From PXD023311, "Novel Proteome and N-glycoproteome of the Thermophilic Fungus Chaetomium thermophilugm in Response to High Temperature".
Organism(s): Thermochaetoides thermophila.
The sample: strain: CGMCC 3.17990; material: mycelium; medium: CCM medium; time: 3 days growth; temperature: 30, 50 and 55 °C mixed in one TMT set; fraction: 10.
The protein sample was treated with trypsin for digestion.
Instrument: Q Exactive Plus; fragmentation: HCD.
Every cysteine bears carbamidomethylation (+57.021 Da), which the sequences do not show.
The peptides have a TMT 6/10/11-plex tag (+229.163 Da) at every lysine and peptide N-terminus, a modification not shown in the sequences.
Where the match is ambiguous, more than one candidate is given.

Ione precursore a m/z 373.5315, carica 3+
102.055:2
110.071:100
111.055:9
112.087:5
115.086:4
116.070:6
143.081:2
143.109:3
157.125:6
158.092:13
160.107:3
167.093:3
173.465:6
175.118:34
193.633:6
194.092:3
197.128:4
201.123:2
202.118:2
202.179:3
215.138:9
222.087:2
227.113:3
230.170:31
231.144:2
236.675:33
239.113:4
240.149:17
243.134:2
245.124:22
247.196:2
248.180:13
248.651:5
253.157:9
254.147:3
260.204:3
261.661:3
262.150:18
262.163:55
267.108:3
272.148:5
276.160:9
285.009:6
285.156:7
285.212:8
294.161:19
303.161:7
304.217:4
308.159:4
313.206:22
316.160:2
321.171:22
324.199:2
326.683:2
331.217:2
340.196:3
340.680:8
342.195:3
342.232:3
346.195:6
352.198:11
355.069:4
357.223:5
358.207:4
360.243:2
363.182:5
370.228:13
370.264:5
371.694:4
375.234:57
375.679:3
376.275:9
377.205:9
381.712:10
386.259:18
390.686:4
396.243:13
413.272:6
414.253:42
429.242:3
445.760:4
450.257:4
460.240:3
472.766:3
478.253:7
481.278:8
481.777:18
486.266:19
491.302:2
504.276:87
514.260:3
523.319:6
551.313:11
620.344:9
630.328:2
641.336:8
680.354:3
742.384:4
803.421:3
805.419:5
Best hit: M[+15.9949]THELSR
ID confidence: secure
Modified residues: oxidation on M1 | Chemical formula: C43[13C]4H80N13[15N]O15S | Explained intensity: 53% | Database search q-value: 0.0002 | Protein: arginine--tRNA ligase (CTHT_0039930, G0S8Q1) | Residues: 589-595 | Protein's organism: Chaetomium thermophilum
Annotated peaks: 102.06 [imm(E)]; 110.07 [imm(H)]; 112.09 [imm(R-NH3)]; 158.09 [y(1)-NH3]; 175.12 [y(1)]; 201.12 [int(LS)]; 215.14 [int(EL-CO)]; 230.17 [whole tag]; 239.11 [int(TH)]; 243.13 [int(EL)]; 245.12 [y(2)-NH3]; 262.15 [y(2)]; 267.11 [int(HE)]; 308.16 [b(3)^2]; 321.17 [y(5)^2]; 352.20 [precursor-CH4SO^3]; 357.22 [y(3)-H2O]; 358.21 [y(3)-NH3]; 363.18 [y(6)-NH3^2]; 371.69 [y(6)^2]; 375.23 [y(3)]; 377.21 [b(1)]; 414.25 [b(2)-CH4SO]; 450.26 [a(2)]; 460.24 [b(2)-H2O]; 478.25 [b(2)]; 486.27 [y(4)-H2O]; 504.28 [y(4)]; 551.31 [b(3)-CH4SO]; 641.34 [y(5)]; 680.35 [b(4)-CH4SO]; 742.38 [y(6)]